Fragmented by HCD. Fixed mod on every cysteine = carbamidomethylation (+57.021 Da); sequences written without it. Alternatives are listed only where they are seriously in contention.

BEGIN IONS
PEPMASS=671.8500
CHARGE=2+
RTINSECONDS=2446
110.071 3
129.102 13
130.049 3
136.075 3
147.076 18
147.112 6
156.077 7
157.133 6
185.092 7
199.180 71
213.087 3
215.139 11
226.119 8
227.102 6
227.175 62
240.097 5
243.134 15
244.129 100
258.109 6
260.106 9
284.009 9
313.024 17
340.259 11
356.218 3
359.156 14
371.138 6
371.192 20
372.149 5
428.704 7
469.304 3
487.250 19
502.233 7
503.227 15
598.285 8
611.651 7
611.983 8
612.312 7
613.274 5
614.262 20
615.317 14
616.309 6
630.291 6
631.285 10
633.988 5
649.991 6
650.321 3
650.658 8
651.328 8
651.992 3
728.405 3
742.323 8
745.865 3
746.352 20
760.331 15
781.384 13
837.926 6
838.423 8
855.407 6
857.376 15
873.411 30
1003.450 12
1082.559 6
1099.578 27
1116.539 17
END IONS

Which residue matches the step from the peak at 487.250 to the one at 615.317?
The distance between the peaks is 128.067, which fits the residue mass of glutamine (Q), 128.059.

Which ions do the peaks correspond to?
y1 +Q = 147.08; y2 +P = 244.13; y3 +D = 359.16; y4 +K = 487.25; y5 +Q = 615.32; y6 +M = 746.35; y8 +EQ = 1003.45; y8++ = 502.23; y9 +L = 1116.54; b2 +LI = 227.18; b3 +L = 340.26; b4 +E = 469.30; b6 +QM = 728.41; b9 +QKD = 1099.58; y1-NH3 = 130.05; y2-H2O = 226.12; y2-NH3 = 227.10; y5-NH3 = 598.29; y7-NH3 = 857.38; y7-H2O++ = 428.70; b9-NH3 = 1082.56; a2 = 199.18; internal DP-CO = 185.09; internal DP = 213.09; internal LE-CO = 215.14; internal EQ-H2O = 240.10; internal LE = 243.13; internal EQ = 258.11; internal QM = 260.11; internal ILE = 356.22; internal LEQ = 371.19; internal MQKD = 503.23

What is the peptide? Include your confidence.
LILEQMQKDPQ
Certainty: 90%

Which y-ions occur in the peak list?
y1, y2, y3, y4, y5, y6, y8 and y9.

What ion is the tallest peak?
At m/z 244.129: y2, corresponding to the last 2 residues (PQ), charge 1+.

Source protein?
Stress-induced-phosphoprotein 1 (STIP1, P31948), residues 506 to 516.

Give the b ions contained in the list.
b2, b3, b4, b6 and b9.